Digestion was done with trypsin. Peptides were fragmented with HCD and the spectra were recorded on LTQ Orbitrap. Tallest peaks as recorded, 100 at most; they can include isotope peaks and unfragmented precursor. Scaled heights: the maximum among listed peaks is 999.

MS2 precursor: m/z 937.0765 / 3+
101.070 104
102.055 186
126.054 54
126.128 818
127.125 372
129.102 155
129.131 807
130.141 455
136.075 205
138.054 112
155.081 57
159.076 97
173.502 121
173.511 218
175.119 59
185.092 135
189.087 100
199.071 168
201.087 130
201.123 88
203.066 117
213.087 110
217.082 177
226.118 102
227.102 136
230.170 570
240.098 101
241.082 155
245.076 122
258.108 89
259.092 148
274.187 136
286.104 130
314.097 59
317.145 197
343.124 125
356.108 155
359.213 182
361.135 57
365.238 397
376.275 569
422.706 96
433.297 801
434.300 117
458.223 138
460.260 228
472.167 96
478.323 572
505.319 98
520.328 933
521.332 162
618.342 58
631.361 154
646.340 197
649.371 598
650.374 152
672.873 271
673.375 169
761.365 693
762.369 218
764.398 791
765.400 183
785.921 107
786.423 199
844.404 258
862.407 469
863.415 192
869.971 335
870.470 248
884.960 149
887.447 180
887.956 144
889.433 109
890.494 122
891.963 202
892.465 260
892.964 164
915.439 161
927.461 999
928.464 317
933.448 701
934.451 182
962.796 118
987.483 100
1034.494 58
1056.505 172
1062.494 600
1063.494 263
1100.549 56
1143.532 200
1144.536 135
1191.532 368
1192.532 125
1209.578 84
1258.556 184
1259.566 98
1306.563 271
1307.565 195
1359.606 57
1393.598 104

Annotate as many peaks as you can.
  376.275 y1 +K(tmt)
  433.297 y2 +G
  520.328 y3 +S
  649.371 y4 +E
  764.398 y5 +D
  927.461 y6 +Y
  1056.505 y7 +E
  1143.532 y8 +S
  1258.556 y9 +D
  1359.606 y10 +T
  359.213 b1 +(tmt)-E
  460.260 b2 +T
  646.340 b3 +W
  761.365 b4 +D
  862.407 b5 +T
  933.448 b6 +A
  1062.494 b7 +E
  1191.532 b8 +E
  1306.563 b9 +D
  1393.598 b10 +S
  631.361 y4-H2O
  844.404 b5-H2O
  915.439 b6-H2O
  618.342 a3
  1034.494 a7
  159.076 int GT
  189.087 int DT-CO
  199.071 int DT-H2O
  201.087 int AE
  203.066 int DS
  217.082 int DT
  241.082 int EE-H2O
  245.076 int ED
  259.092 int EE
  361.135 int DSGT
  102.055 Imm-E
  136.075 Imm-Y
  230.170 whole tag
  126.128 reporter
  127.125 reporter
  129.131 reporter
  130.141 reporter
  434.300 y2 M+1
  521.332 y3 M+1
  650.374 y4 M+1
  762.369 b4 M+1
  765.400 y5 M+1
  863.415 b5 M+1
  928.464 y6 M+1
  934.451 b6 M+1
  1063.494 b7 M+1
  1144.536 y8 M+1
  1192.532 b8 M+1
  1259.566 y9 M+1
  1307.565 b9 M+1

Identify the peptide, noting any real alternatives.
(tmt)-ETWDTAEEDSGTDSEYDESGK(tmt)
Conf.: confident
Lower-ranked matches: n/a

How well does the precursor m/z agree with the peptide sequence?
Calculation gives m/z 937.0786, hence an error of -2.2 ppm.

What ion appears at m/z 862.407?
The ion b5 gives the peak at m/z 862.407; it corresponds to the first 5 residues (ETWDT), charge 1+.

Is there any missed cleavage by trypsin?
Missed sites: 0.